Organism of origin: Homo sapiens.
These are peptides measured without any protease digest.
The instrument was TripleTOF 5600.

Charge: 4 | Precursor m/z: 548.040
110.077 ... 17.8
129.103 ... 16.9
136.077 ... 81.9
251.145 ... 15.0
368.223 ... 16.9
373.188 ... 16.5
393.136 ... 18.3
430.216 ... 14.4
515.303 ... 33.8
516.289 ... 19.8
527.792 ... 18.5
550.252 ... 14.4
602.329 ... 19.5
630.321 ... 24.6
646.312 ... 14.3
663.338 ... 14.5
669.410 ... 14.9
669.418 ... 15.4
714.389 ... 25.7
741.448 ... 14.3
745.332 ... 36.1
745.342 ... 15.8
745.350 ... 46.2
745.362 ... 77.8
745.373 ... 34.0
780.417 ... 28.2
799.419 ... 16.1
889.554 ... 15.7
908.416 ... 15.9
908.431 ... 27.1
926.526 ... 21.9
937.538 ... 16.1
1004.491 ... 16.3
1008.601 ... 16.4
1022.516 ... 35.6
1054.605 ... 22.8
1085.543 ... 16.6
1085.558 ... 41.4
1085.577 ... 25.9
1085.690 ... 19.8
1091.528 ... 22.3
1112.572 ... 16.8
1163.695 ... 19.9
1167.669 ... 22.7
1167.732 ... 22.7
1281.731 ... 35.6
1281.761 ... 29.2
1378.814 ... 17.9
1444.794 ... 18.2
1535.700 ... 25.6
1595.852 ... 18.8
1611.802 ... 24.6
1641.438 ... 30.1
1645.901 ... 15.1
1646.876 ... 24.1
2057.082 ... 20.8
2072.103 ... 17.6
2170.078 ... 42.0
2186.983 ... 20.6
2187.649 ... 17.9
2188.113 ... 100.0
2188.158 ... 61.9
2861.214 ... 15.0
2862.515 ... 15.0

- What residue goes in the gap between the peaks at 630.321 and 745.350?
  Between the peaks lies a gap of 115.029, matching aspartate (D), for which the residue mass is 115.027.

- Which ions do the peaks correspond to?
  368.22 y3 +HLV | 669.41 y6 +STL | 926.53 y8 +KE | 1054.61 y9 +Q | 527.79 y9++ | 1167.67 y10 +I | 1281.73 y11 +N | 1444.79 y12 +Y | 780.42 y13++ +D | 1646.88 y14 +S | 430.22 b4 | 630.32 b6 +LS | 745.35 b7 +D | 373.19 b7++ | 908.42 b8 +Y | 2072.10 b18 | 714.39 y12-NH3++ | 2057.08 y18-NH3 | 1004.49 b9-H2O | 602.33 a6 | 136.08 imm(Y)

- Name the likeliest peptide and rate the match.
  DGRTLSDYNIQKESTLHLV
Estimated probability: 99%

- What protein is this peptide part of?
  Ubiquitin-ribosomal protein eL40 fusion protein (UBA52, P62987), residues 52 to 70 (other genes whose proteins hold it: 3).

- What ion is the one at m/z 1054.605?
  The annotation at m/z 1054.605 is y9, which stands for the last 9 residues (QKESTLHLV), charge 1+.

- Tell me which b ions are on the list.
  b4, b6, b7, b8 and b18.